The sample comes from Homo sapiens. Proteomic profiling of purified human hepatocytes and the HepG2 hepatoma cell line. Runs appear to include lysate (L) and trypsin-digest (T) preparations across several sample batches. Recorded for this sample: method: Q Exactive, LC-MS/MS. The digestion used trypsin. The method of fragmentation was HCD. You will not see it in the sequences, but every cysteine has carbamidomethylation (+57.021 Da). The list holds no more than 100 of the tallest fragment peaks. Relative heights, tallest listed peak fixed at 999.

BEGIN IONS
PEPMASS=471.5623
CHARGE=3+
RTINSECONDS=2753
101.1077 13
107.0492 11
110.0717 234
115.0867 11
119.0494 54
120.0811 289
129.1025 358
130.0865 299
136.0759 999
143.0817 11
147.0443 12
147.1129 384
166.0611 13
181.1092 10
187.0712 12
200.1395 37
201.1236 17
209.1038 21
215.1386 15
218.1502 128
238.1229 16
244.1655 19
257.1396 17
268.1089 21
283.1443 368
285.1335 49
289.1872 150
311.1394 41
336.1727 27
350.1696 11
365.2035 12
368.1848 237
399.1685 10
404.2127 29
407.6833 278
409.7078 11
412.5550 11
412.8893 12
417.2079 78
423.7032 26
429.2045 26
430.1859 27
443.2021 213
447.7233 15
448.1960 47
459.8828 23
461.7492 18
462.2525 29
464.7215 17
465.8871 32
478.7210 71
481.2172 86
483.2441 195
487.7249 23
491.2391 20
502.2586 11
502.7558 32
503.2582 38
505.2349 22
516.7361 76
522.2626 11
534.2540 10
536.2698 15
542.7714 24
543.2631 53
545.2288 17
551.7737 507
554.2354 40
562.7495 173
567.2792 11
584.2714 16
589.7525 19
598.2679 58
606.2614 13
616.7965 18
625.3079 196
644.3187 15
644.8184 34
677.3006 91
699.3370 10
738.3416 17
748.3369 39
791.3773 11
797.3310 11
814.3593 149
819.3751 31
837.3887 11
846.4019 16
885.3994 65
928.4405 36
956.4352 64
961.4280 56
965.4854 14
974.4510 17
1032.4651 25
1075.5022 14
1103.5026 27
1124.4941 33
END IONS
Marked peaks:
* 101.11 = immonium K
* 110.07 = immonium H
* 115.09 = int AA-CO
* 120.08 = immonium F
* 129.10 = y1-H2O
* 130.09 = y1-NH3
* 136.08 = immonium Y
* 143.08 = int AA
* 147.11 = y1
* 181.11 = int HA-CO
* 187.07 = int DA
* 200.14 = y2-H2O
* 201.12 = y2-NH3
* 209.10 = int HA
* 218.15 = y2
* 257.14 = int FH-CO
* 283.14 = a2
* 285.13 = int FH
* 289.19 = y3
* 311.14 = b2
* 365.20 = int HAR
* 368.18 = y10^3+
* 404.21 = y4
* 417.21 = y11^3+
* 423.70 = b7^2+
* 430.19 = b3-H2O
* 447.72 = y8^2+
* 448.20 = b3
* 465.89 = parent-NH3^3+
* 483.24 = y9^2+
* 491.24 = int RGNY
* 505.23 = b8^2+
* 542.77 = y10-H2O^2+
* 543.26 = y10-NH3^2+
* 551.77 = y10^2+
* 554.24 = b9-NH3^2+
* 562.75 = b9^2+
* 567.28 = y5
* 589.75 = b10-NH3^2+
* 598.27 = b10^2+
* 616.80 = y11-NH3^2+
* 625.31 = y11^2+
* 738.34 = y7
* 846.40 = b7
* 965.49 = y9
* 1124.49 = b9
Putative IDs:
1) YFHARGNYDAAK: 99%
Modified residues: none
Formula: C64H89N19O18
Calculated mass: 1411.6633 Da
Precursor mass error: +1.3 ppm
Share of listed intensity explained: 73%
Backbone bonds with an ion: 10 of 11